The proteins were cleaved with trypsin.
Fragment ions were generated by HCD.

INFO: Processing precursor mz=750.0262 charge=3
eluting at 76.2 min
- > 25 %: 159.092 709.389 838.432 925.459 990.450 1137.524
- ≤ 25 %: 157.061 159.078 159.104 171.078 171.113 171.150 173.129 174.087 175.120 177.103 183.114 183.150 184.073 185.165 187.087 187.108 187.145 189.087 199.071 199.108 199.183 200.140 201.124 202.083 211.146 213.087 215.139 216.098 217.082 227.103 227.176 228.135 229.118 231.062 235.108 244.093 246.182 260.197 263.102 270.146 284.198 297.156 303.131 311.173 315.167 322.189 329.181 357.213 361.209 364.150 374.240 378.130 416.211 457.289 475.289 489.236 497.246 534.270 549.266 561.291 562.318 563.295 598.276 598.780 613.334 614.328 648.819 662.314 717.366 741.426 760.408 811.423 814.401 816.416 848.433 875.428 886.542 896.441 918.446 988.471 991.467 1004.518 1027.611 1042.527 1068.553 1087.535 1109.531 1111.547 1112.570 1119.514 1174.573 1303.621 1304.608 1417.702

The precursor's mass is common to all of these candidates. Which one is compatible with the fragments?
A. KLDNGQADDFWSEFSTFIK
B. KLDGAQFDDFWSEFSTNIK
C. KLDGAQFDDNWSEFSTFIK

Option B. Number of matched b and y ions: 2 for A, 15 for B and 6 for C.

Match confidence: 0.99
Identified fragments:
159.092  imm W
199.108  b4-NH3++
244.093  int. DGA
260.197  y2+
303.131  int. STN
311.173  int. TNI-H2O
329.181  int. TNI
357.213  b3+
364.150  int. SEF
374.240  y3+
378.130  int. FDD
475.289  y4+
562.318  y5+
613.334  b6+
662.314  b11++
709.389  y6+
760.408  b7+
838.432  y7+
875.428  b8+
925.459  y8+
990.450  b9+
1109.531  a10+
1111.547  y9+
1119.514  b10-H2O+
1137.524  b10+